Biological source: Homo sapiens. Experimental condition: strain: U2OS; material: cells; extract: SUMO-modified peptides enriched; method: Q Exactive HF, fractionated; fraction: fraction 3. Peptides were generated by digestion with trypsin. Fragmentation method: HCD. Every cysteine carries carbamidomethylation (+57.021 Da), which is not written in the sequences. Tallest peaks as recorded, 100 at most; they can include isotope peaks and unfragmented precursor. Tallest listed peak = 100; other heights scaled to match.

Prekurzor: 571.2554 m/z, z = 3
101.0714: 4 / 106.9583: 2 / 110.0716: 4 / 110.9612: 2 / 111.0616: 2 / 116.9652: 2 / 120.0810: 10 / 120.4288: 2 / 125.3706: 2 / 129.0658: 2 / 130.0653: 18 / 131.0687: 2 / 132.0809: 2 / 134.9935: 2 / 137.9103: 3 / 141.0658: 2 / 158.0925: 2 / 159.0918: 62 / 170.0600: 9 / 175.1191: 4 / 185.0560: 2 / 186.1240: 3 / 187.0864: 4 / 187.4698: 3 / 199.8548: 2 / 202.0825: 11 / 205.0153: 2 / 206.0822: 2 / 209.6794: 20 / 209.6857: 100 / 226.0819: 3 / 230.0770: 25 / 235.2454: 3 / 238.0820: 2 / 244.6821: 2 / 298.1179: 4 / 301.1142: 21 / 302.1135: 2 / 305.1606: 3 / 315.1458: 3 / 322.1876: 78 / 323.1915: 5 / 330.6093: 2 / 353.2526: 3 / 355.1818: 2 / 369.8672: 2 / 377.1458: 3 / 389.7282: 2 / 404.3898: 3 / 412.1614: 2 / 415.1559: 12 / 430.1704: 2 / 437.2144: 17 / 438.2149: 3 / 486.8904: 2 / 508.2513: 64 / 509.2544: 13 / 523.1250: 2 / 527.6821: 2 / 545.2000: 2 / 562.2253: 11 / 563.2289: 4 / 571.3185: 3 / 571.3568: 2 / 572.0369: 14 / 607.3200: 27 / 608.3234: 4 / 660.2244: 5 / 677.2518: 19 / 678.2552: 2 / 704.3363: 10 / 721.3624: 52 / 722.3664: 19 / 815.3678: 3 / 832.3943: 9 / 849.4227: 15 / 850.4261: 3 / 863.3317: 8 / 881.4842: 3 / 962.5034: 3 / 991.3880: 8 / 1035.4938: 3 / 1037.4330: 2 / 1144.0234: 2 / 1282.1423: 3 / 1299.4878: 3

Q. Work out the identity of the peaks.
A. 175.12 (y1 +R), 322.19 (y2 +F), 437.21 (y3 +D), 508.25 (y4 +A), 607.32 (y5 +V), 721.36 (y6 +N), 849.42 (y7 +Q), 1035.49 (y8 +W), 230.08 (b2 +ND), 301.11 (b3 +A), 415.16 (b4 +N), 562.23 (b5 +F), 677.25 (b6 +D), 863.33 (b7 +W), 991.39 (b8 +Q), 158.09 (y1-NH3), 305.16 (y2-NH3), 704.34 (y6-NH3), 832.39 (y7-NH3), 545.20 (b5-NH3), 660.22 (b6-NH3), 202.08 (a2), 302.11 (int. DW), 315.15 (int. WQ), 377.15 (int. NFD), 430.17 (int. DWQ), 563.23 (int. NFDW), 101.07 (immonium Q), 120.08 (immonium F), 159.09 (immonium W), 323.19 (y2 13C), 438.21 (y3 13C), 509.25 (y4 13C), 608.32 (y5 13C), 678.26 (b6 13C), 722.37 (y6 13C), 850.43 (y7 13C)

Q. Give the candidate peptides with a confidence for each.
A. NDANFDWQNVADFR
Confidence: 99%

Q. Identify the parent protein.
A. Myb/SANT-like DNA-binding domain-containing protein 4 (MSANTD4, Q8NCY6), residues 119 to 132.

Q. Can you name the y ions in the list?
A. y1, y2, y3, y4, y5, y6, y7 and y8.

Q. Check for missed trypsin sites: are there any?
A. None were missed.